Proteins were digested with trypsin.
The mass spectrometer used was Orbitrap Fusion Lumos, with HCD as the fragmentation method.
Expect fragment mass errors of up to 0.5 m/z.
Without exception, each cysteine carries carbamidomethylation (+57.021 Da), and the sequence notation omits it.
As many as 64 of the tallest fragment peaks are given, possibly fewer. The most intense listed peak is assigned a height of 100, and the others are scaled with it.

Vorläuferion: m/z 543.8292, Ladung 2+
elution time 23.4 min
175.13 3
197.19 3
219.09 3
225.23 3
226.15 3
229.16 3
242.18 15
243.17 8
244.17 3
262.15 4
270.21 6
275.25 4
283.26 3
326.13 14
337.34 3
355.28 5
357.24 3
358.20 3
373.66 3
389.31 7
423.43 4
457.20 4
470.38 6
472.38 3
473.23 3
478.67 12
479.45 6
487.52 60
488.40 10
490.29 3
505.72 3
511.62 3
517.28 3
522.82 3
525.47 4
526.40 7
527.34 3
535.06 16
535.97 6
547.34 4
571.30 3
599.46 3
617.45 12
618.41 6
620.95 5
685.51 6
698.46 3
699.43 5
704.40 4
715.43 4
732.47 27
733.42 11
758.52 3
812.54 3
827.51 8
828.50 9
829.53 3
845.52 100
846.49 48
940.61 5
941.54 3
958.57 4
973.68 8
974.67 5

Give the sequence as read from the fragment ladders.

Precursor at m/z 543.8292 and 2+, hence neutral mass 1085.644 Da.

From the C-terminus, the y series, with water plus one proton (19.018) as its origin:
y2 275.25: +256.23 = possibly K/Q + K/Q
y3 389.31: +114.06 = N
y4 488.40: +99.09 = V
y5 617.45: +129.05 = E
y6 732.47: +115.02 = D
y7 845.52: +113.05 = L/I
y8 973.68: +128.16 = K/Q
Last y ion to whole peptide (MH+): 112.97 = L/I

Reading from the N-terminal end, the b series starts at a proton (1.007):
b2 242.18: +241.17 = perhaps K/Q + L/I (order unknown)
b3 355.28: +113.10 = L/I
b4 470.38: +115.10 = D
b6 698.46: +228.08 = perhaps D + L/I, or E + V, or M + P, or N + N (order unknown)
b7 812.54: +114.08 = N
b8 940.61: +128.07 = K/Q
MH+ - H2O - last b ion: 128.03 = K/Q

It matches IKLDEVNKK, which is 1085.644 Da by calculation. Note that the steps do not separate L from I or K from Q.

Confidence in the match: 99%
Matched peaks:
y7	845.52
y8++	487.52
y7 13C	846.49
y6	732.47
precursor-H2O++	535.06
b2	242.18
y5	617.45
y6 13C	733.42
y4	488.40
y7-NH3	828.50
y8	973.68
y7-H2O	827.51
y3	389.31
b4	470.38
y5 13C	618.41
y8 13C	974.67
b3	355.28
b8	940.61
y2	275.25
y6-NH3	715.43
b2-NH3	225.23
b6	698.46
y7-NH3 13C	829.53
b8 13C	941.54
b7	812.54
b3-H2O	337.34